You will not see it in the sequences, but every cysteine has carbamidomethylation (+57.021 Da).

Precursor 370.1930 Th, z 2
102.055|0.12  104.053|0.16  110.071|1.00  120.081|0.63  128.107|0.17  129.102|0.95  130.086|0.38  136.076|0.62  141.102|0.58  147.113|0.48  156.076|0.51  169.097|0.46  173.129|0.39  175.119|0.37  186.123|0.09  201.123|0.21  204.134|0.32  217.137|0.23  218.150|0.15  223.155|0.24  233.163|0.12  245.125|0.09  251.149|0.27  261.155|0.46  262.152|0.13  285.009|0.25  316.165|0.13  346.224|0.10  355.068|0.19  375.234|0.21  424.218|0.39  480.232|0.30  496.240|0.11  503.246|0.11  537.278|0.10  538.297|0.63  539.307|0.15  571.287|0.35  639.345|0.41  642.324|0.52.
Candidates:
1) PAFYGGK (99%)
Modifications: none | Elemental formula: C36H50N8O9 | Calculated monoisotopic mass: 738.3701 Da | Precursor error: +1.9 ppm | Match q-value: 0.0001 | From protein: V-type proton ATPase catalytic subunit A (VHA-A, O23654) | Species: Arabidopsis thaliana | Neutral mass: 738.371 Da | Residues the ladder does not order: none
Fragment ions:
120.081: immonium F
129.102: y1-H2O
130.086: y1-NH3
136.076: immonium Y
141.102: a2
147.113: y1
169.097: b2
186.123: y2-H2O
204.134: y2
261.155: y3
316.165: b3
424.218: y4
571.287: y5
642.324: y6

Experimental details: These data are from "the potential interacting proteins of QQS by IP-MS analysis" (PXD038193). Derived from Arabidopsis thaliana. Anthers at flower stages 12-15 were collected; proteins were immunoprecipitated via the FLAG or GFP tag and analysed by LC-MS/MS on an LTQ instrument. Recorded for this sample: material: anthers; time: flower stage 12-15; genotype: QQS overexpression (35S:QQS-GFP); extract: anti-GFP immunoprecipitation. The digest was prepared with trypsin. MS/MS on LTQ, fragmentation by HCD.